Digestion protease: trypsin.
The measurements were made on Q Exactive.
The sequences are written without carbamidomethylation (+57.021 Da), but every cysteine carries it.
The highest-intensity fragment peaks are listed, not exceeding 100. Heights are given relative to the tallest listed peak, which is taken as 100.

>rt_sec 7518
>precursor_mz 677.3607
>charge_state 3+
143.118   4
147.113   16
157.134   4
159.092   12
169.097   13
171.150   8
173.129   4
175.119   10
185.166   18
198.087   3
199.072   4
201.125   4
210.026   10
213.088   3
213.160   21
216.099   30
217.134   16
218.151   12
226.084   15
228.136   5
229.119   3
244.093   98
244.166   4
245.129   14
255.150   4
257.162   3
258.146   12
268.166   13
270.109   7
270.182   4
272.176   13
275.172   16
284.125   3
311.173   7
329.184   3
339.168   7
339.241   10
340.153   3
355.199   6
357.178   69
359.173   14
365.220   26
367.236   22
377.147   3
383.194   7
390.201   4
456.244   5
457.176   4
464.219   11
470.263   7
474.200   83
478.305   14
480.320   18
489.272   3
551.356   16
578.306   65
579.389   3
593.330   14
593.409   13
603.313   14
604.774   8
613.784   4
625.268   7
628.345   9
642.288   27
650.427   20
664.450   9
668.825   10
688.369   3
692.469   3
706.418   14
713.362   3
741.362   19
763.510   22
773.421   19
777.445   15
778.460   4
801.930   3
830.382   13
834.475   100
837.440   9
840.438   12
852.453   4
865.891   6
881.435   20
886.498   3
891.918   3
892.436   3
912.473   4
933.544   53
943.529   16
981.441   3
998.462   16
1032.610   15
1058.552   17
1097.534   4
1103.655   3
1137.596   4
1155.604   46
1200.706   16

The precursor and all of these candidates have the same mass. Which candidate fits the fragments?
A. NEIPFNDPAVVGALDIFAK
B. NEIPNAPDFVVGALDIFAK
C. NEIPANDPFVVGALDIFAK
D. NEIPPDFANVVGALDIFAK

A, NEIPFNDPAVVGALDIFAK. The b and y ion matches total 17 for A, 15 for B, 15 for C and 15 for D.

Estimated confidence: near certain, 99%
Explained peaks:
y1	147.113
internal-PA	169.097
y2-NH3	201.125
internal-DP	213.088
a2	216.099
internal-PF-CO	217.134
y2	218.151
b2-H2O	226.084
internal-VGA	228.136
internal-LD	229.119
b2	244.093
internal-PF	245.129
internal-PAV	268.166
internal-AVV	270.182
internal-DPA	284.125
a3	329.184
b3-H2O	339.168
b3-NH3	340.153
b3	357.178
internal-PFN	359.173
y3	365.220
internal-PAVV	367.236
internal-FND	377.147
internal-DPAV	383.194
internal-PFND	474.200
y4	478.305
internal-LDIF	489.272
y5	593.330
internal-PFNDPA	642.288
y6	706.418
y7	777.445
b7	830.382
y8	834.475
y9	933.544
b9-NH3	981.441
b9	998.462
y10	1032.610
b10	1097.534
y11	1103.655
y12	1200.706